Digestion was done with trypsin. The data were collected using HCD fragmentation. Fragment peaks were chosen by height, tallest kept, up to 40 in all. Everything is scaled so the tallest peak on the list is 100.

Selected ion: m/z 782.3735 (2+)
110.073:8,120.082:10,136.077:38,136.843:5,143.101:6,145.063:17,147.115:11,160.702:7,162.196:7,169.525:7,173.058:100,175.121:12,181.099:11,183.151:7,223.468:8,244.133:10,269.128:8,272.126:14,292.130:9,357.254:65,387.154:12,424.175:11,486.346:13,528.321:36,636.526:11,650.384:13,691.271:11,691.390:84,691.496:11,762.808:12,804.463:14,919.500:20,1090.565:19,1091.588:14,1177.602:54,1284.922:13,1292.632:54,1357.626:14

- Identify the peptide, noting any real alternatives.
  [+43.0058]-EVDSGNDIYGNPIK
Confidence: 99%

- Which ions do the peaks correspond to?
  * 147.115 = y1
* 357.254 = y3
* 528.321 = y5
* 691.390 = y6
* 804.463 = y7
* 919.500 = y8
* 1090.565 = y10
* 1177.602 = y11
* 1292.632 = y12
* 173.058 = b1
* 272.126 = b2
* 387.154 = b3
* 145.063 = a1
* 244.133 = a2
* 269.128 = int GNP
* 136.077 = imm Y

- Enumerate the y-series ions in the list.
  y1, y3, y5, y6, y7, y8, y10, y11 and y12.

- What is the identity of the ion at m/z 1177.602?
  The signal at m/z 1177.602 is annotated y11: the last 11 residues (SGNDIYGNPIK), charge 1+.